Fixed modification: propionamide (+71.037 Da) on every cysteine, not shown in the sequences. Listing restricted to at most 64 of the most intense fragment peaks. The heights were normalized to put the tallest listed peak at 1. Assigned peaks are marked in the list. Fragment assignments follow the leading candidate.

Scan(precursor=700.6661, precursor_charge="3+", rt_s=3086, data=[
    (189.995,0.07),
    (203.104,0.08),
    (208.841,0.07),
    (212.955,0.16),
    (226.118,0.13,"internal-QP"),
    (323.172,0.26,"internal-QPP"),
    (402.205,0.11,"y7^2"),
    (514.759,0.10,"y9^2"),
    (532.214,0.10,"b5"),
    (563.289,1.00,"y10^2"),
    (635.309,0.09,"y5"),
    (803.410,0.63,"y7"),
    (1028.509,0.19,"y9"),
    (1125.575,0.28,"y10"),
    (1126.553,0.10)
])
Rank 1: ANTNMEVSQPPQPALEMSR, 0.90
Modified residues: none; Precursor mass error: -0.5 ppm; Bonds covered: 5 of 18; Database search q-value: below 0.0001; Source protein: Lipopolysaccharide-responsive and beige-like anchor protein (LRBA, A0A3Q1MGD3); Position in protein: 1260-1278; Organism: Bos taurus; Precursor neutral mass: 2098.976 Da; Residues the ladder does not order: A1-M5, E6-Q9, P11-Q12, P13-A14, L15-R19

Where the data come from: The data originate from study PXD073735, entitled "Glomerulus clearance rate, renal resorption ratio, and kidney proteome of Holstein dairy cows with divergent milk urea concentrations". The sample was sourced from Bos taurus. Sample conditions: strain: German Holstein; material: kidney cortex and medulla; medium: total mixed ration, 15% crude protein. Digestion protease: trypsin. The measurements were made on Q Exactive HF.